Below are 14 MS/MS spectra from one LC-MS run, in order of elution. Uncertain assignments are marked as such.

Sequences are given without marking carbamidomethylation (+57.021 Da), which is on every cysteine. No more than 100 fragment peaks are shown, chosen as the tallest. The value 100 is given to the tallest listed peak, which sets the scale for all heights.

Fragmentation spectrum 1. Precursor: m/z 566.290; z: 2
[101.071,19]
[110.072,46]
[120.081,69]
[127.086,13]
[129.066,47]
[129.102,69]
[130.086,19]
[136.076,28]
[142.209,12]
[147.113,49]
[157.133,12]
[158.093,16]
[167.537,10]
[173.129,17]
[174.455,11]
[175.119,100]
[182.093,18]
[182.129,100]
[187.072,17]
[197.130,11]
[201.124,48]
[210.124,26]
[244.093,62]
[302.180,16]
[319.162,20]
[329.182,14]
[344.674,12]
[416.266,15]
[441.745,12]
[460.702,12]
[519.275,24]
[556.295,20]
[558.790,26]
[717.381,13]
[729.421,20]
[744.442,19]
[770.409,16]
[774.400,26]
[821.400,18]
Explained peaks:
129.102: y1-H2O
244.093: b3
147.113: y1
129.066: b2
774.400: y8
519.275: y5
319.162: y3
101.071: a2
130.086: y1-NH3
717.381: y7
Candidate sequences:
1. GADIGPTSIDGK at M+1 [very strong, 98%]

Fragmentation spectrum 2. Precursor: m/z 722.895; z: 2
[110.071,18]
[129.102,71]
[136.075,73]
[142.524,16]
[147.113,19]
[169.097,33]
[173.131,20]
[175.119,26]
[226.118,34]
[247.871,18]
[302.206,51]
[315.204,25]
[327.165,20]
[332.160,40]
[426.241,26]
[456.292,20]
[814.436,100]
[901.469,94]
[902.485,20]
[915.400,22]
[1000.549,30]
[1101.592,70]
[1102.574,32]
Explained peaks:
814.436: y8
901.469: y9
1101.592: y11
226.118: b3-H2O
169.097: b2-H2O
1000.549: y10
426.241: b5-H2O
175.119: y1
Candidate sequences:
1. VSGVTVSPGTPVTSR at M+1 [strong, 90%]

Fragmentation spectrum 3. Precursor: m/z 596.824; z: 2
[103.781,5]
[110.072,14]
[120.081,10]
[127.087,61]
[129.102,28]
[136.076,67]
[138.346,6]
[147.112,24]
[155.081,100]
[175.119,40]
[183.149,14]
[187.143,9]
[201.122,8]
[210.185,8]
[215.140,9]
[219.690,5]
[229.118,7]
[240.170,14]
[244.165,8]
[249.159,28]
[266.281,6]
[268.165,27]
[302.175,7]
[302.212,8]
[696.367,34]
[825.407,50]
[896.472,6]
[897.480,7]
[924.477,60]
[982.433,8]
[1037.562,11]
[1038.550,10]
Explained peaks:
155.081: b2
136.076: imm(Y)
127.087: a2
924.477: y8
825.407: y7
175.119: y1
696.367: y6
268.165: b3
240.170: a3
1037.562: y9
201.122: int(VE-CO)
229.118: int(VE)
Candidate sequences:
1. GPIVESTYAVR at M+1 [very strong, 99%]

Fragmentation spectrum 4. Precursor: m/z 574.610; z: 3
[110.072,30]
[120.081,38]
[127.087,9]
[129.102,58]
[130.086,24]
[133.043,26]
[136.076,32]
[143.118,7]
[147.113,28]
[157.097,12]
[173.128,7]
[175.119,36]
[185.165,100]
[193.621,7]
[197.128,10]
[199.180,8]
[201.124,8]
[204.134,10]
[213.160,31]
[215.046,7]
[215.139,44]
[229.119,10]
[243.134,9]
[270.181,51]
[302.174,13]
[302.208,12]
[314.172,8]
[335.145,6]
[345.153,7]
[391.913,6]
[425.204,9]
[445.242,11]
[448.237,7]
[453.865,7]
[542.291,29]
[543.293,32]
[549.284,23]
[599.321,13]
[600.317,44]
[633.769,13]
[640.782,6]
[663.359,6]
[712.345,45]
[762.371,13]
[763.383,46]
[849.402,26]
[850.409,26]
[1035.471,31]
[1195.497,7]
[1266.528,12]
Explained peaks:
185.165: a2
712.345: y5
175.119: y1
136.076: imm(Y)
213.160: b2
1035.471: y8
110.072: imm(H)
850.409: y6 isotope
849.402: y6
133.043: imm(C(cam))
549.284: y4
633.769: y10²⁺
1266.528: y10
425.204: y6²⁺
314.172: int(ELA)
448.237: y3
1195.497: y9
335.145: y2
Candidate sequences:
1. IVELACGEHYTLCR at M+1 [very strong, 99%]

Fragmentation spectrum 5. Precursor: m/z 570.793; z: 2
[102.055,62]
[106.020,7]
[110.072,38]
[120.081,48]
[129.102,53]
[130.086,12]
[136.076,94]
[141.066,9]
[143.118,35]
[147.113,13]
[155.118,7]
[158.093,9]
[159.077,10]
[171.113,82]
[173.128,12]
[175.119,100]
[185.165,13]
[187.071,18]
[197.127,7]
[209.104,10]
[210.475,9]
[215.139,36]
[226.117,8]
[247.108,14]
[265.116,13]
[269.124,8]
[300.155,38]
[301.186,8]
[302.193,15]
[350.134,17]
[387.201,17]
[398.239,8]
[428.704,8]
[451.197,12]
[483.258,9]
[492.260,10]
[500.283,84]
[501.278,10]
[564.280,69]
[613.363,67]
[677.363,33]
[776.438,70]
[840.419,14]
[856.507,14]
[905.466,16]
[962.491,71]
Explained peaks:
175.119: y1
136.076: imm(Y)
500.283: y4-CH4SO
171.113: b2
962.491: y8-CH4SO
564.280: y4
613.363: y5-CH4SO
102.055: imm(E)
300.155: b3
143.118: a2
677.363: y5
350.134: int(GEY)
387.201: y3-CH4SO
451.197: y3
158.093: y1-NH3
Candidate sequences:
1. LGEYILM[+15.9949]ER at M+1 [very strong, 99%]

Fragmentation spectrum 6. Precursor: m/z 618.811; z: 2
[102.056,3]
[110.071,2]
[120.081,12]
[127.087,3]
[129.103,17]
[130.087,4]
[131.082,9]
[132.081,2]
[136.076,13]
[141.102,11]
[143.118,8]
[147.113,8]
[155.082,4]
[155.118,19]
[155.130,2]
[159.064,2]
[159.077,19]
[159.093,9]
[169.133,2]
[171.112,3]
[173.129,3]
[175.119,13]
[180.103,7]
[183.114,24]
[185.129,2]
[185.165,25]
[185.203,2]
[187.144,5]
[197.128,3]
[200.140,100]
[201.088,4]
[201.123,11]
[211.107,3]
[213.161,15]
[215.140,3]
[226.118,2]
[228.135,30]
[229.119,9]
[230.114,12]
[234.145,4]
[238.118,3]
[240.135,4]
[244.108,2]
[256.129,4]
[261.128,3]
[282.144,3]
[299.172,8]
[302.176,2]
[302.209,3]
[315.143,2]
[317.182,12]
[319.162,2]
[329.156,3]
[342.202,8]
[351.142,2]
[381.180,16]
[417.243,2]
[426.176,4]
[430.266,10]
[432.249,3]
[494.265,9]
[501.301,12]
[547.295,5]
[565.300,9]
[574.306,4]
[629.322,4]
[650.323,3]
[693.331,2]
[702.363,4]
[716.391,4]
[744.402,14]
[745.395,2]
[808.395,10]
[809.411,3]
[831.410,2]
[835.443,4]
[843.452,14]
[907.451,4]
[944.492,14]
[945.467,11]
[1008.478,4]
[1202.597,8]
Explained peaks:
200.140: a2
228.135: b2
129.103: y1-H2O
381.180: y3
744.402: y7-CH4SO
501.301: y5-CH4SO
317.182: y3-CH4SO
808.395: y7
430.266: y4-CH4SO
565.300: y5
494.265: y4
159.093: imm(W)
147.113: y1
299.172: b3
547.295: y5-H2O
130.087: y1-NH3
1008.478: y9
234.145: y2
211.107: b2-NH3
102.056: imm(E)
282.144: b3-NH3
315.143: int(GWA)
Candidate sequences:
1. NIAEGWALM[+15.9949]SK at M+1 [very strong, 99%]

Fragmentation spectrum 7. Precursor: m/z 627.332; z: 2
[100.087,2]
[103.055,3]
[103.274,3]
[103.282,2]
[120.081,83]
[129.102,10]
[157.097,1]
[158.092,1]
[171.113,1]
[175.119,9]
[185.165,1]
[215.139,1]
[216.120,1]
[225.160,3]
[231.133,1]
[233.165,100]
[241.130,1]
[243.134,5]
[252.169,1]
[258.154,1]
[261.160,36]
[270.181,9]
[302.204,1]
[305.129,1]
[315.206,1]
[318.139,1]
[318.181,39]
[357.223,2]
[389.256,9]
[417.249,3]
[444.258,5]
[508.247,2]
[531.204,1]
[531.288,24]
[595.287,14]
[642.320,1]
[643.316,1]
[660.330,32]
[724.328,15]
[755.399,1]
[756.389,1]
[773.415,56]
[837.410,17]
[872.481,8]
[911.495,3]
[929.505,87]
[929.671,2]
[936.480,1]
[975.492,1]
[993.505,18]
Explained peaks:
233.165: a2
929.505: y9-CH4SO
120.081: imm(F)
773.415: y7-CH4SO
318.181: b3
261.160: b2
660.330: y6-CH4SO
531.288: y5-CH4SO
993.505: y9
837.410: y7
724.328: y6
595.287: y5
129.102: int(GV-CO)
389.256: a4
270.181: int(IGV)
175.119: y1
872.481: y8-CH4SO
243.134: int(LE)
444.258: y4-CH4SO
417.249: b4
357.223: y3-CH4SO
215.139: int(LE-CO)
258.154: y2-CH4SO
936.480: y8
157.097: int(GV)
171.113: int(IG)
158.092: y1-NH3
975.492: y9-H2O
305.129: y2-NH3
Candidate sequences:
1. FIGVLESSVM[+15.9949]R [very strong, 99%]

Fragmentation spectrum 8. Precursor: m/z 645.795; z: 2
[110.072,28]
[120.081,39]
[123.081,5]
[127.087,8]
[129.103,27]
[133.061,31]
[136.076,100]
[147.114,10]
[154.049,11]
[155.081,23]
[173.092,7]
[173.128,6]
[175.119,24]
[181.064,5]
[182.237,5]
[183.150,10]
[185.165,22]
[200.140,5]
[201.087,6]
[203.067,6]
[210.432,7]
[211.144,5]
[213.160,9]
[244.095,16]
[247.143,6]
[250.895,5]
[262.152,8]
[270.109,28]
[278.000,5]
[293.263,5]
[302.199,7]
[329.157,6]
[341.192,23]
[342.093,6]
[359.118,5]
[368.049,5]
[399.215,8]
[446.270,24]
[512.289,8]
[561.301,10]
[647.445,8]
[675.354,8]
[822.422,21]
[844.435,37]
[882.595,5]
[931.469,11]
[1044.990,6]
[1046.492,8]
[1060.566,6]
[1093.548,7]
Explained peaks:
844.435: y7
446.270: y4
175.119: y1
244.095: b2
931.469: y8
561.301: y5
262.152: y2
1046.492: y9
342.093: b3-NH3
359.118: b3
Candidate sequences:
1. DQDSPWDAISR at M+1 [very strong, 99%]

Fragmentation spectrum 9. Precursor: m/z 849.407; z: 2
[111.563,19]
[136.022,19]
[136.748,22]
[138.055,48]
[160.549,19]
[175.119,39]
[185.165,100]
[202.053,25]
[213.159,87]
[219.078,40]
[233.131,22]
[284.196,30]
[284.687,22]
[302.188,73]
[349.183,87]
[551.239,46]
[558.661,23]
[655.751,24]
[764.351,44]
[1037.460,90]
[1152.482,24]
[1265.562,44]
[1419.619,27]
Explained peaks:
185.165: a2
1037.460: y9
349.183: y3
213.159: b2
551.239: y5
1265.562: y11
764.351: y7
219.078: int(AM[+15.9949])
175.119: y1
284.196: b3
1152.482: y10
Candidate sequences:
1. IVAM[+15.9949]LDSWNVSDSSR at M+2 [very strong, 99%]

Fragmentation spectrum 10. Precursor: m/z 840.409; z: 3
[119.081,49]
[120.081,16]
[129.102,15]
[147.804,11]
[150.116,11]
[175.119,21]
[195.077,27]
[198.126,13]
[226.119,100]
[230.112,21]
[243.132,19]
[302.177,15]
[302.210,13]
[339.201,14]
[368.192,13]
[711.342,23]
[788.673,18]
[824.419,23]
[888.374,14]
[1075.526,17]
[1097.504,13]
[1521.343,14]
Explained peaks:
824.419: y7
711.342: y6
230.112: b2
175.119: y1
1075.526: y10
339.201: int(PQL)
Candidate sequences:
1. TQPQLELEIENM[+15.9949]GGHLNAYTSR at M+2 [weak, 60%]
2. something else [weak, 40%]

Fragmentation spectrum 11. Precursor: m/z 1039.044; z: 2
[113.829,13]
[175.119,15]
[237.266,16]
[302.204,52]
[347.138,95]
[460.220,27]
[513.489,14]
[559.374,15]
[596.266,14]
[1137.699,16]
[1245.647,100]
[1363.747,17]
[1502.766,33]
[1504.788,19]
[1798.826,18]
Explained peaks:
1245.647: y11
347.138: b3
1502.766: y14
460.220: b4
175.119: y1
Candidate sequences:
1. M[+15.9949]AQIISGIPETTSLQTVNR at M+2 [strong, 90%]

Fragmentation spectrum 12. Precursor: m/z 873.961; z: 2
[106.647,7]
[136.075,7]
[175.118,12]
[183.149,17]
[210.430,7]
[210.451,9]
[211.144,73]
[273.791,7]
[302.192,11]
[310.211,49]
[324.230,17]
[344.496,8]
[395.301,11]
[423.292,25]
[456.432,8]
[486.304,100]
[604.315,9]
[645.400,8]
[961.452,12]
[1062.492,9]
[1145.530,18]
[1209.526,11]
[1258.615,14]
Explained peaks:
486.304: y4
211.144: b2
310.211: int(PLV)
423.292: b4
1145.530: y11-CH4SO
183.149: a2
324.230: b3
1258.615: y12-CH4SO
175.118: y1
961.452: y9
1209.526: y11
395.301: a4
1062.492: y10
Candidate sequences:
1. IPLVIM[+15.9949]TSGDTDPLTR at M+2 [very strong, 99%]

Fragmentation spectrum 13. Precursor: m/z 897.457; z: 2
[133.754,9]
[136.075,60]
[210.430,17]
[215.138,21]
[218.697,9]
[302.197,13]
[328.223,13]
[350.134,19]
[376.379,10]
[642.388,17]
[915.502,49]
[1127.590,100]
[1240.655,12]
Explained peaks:
1127.590: y10
136.075: imm(Y)
915.502: y8
350.134: int(YAD)
642.388: y6
1240.655: y11
Candidate sequences:
1. TTYADLPDWSPALVSR at M+2 [strong, 90%]

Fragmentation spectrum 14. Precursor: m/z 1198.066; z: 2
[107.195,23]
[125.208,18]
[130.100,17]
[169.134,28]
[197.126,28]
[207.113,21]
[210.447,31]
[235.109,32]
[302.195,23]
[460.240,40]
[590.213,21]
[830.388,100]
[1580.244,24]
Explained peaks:
830.388: y8
460.240: y4
235.109: b2
169.134: int(VP-CO)
197.126: int(VP)
207.113: a2
Candidate sequences:
1. SFVPVFTTYTDSAFPSDAPTDK at M+2 [weak, 60%]
2. something else [weak, 40%]

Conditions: Taxon: Phaeodactylum tricornutum. The sample: strain: Pt1 CCMP2561; material: cells; time: 7 days. The digest was prepared with trypsin. MS/MS on Q Exactive HF, fragmentation by HCD.